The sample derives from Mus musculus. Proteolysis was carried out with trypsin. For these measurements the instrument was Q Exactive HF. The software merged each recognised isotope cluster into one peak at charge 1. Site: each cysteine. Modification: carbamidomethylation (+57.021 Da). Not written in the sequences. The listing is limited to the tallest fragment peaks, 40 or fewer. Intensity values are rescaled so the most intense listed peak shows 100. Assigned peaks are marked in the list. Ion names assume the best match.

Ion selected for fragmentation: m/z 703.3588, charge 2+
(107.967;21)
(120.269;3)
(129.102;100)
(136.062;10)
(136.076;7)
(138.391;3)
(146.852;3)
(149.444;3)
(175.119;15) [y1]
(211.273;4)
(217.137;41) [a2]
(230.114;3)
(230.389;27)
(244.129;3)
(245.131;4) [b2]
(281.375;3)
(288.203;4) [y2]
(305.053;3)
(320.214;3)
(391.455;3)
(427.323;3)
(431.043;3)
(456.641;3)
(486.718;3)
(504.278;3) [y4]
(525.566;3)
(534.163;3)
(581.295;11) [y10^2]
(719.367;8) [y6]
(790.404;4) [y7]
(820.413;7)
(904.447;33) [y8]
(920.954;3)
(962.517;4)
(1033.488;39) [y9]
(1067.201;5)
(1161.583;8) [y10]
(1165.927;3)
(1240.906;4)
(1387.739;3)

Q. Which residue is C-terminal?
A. It is arginine (R).

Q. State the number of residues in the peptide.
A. Residues: 12.

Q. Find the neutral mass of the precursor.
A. The expression (m/z − 1.00728) × 2 evaluates to 1404.703 Da.

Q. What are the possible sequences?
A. MLKENASQSELR (prob. 99%)

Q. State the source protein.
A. Proto-oncogene tyrosine-protein kinase receptor Ret (Ret, P35546), residues 760 to 771.

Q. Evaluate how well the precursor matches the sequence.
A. The theoretical value, m/z 703.3588, yields a relative error of 0.0 ppm.